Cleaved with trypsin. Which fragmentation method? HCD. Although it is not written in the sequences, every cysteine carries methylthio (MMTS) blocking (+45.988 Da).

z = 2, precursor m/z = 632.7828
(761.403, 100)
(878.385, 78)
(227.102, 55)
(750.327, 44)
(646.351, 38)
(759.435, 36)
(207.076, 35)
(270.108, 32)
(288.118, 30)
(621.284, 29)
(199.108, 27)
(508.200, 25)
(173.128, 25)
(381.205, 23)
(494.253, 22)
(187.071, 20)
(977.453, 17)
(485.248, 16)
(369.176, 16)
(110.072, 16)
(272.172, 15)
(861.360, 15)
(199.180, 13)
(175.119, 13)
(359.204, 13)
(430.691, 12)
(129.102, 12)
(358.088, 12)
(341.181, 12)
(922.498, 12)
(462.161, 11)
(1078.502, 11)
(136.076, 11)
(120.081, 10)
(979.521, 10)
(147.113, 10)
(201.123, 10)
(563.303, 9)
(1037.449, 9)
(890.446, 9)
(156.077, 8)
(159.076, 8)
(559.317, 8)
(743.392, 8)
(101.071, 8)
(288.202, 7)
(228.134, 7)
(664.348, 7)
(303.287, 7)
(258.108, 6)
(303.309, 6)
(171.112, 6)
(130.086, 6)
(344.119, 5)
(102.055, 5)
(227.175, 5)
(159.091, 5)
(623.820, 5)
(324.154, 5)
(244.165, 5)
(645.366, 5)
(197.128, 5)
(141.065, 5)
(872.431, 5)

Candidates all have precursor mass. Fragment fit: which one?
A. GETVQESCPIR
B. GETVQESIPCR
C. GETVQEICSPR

Selected: C, GETVQEICSPR.

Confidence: 90%
Marked peaks:
101.071: imm(Q)
102.055: imm(E)
159.076: a2
175.119: y1
187.071: b2
270.108: b3-H2O
272.172: y2
288.118: b3
359.204: y3
369.176: b4-H2O
430.691: y7-H2O^2+
508.200: y4
621.284: y5
750.327: y6
861.360: y7-NH3
878.385: y7
977.453: y8
1078.502: y9
Likely interfering peptide: DGNGYISAAELR, charge 2, m/z 633.31; its peaks: y2 288.202, b4 344.119, y5 559.317, y6 646.351, y7 759.435, y8 922.498, y9 979.521